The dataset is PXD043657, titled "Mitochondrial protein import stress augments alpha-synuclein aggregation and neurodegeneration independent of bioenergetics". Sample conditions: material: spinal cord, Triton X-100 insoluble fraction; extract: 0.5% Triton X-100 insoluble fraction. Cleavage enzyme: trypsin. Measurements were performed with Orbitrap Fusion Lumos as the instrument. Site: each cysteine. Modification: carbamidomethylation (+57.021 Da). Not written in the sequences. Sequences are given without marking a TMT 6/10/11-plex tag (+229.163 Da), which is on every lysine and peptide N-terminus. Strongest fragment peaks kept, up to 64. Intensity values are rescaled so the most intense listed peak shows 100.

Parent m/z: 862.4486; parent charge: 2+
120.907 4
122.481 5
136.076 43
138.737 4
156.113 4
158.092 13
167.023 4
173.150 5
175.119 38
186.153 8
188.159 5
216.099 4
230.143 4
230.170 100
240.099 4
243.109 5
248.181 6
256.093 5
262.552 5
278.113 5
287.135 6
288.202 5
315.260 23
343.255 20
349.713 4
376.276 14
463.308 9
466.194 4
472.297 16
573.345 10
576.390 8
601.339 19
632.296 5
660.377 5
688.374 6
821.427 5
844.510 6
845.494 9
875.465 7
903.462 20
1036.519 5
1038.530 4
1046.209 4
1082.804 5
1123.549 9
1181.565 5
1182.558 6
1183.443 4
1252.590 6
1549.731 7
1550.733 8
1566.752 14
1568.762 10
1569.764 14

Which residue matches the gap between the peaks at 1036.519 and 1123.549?
The distance between the peaks is 87.030, which fits the residue mass of serine (S), 87.032.

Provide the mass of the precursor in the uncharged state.
By the relation M = (m/z − 1.00728) × 2, M is 1722.883 Da.

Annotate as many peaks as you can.
175.119 → y1 +R
288.202 → y2 +L
821.427 → y6
1036.519 → y8 +TN
1123.549 → y9 +S
1252.590 → y10 +E
343.255 → b1 +L
472.297 → b2 +E
601.339 → b3 +E
688.374 → b4 +S
903.462 → b6 +TN
158.092 → y1-NH3
315.260 → a1
573.345 → a3
660.377 → a4
875.465 → a6
216.099 → int TN
243.109 → int NQ
278.113 → int NY
466.194 → int STNY
136.076 → imm Y
230.170 → intact tag

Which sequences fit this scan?
LEESTNYNQQLR
Confidence: 0.99
Alternative assignments: none